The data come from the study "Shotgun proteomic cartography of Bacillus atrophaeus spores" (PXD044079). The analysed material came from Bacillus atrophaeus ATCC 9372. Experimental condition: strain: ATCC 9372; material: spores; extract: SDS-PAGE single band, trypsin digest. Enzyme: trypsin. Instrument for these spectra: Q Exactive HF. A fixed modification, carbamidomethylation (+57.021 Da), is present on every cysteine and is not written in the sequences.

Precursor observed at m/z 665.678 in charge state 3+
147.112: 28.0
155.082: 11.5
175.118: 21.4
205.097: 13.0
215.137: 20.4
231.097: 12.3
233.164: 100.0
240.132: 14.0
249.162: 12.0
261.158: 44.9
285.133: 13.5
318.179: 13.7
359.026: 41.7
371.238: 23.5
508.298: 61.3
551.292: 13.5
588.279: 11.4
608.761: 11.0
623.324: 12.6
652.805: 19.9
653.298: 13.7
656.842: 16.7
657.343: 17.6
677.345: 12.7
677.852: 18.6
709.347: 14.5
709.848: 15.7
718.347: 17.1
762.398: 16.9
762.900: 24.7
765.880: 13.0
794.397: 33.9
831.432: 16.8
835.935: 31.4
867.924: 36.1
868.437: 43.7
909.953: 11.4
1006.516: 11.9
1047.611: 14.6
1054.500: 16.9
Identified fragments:
mz,ion
175.118,y1
371.238,y3
508.298,y4
623.324,y5
588.279,y9++
652.805,y10++
709.347,y11++
765.880,y12++
794.397,y13++
867.924,y14++
261.158,b2
677.345,y11-CH4SO++
762.398,y13-CH4SO++
835.935,y14-CH4SO++
677.852,b11-H2O++
233.164,a2
205.097,internal FG
318.179,internal FGL
709.848,y11++ M+1
762.900,y13-CH4SO++ M+1
Assignment: LFFGLIENM[Oxidation]YKDHPVR (0.99)
PTMs: oxidation on M9; Chemical formula: C93H139N23O24S; Calculated monoisotopic mass: 1994.0084 Da; Explained intensity: 60%; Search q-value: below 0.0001; Protein match: Processing protease (BATR1942_06235, A0ABM5LWW2); Position in protein: 155-170; Organism: Bacillus atrophaeus; Precursor neutral mass: 1994.012 Da; Residues whose order the peaks leave open: L1-F2, N8-K11, P14-V15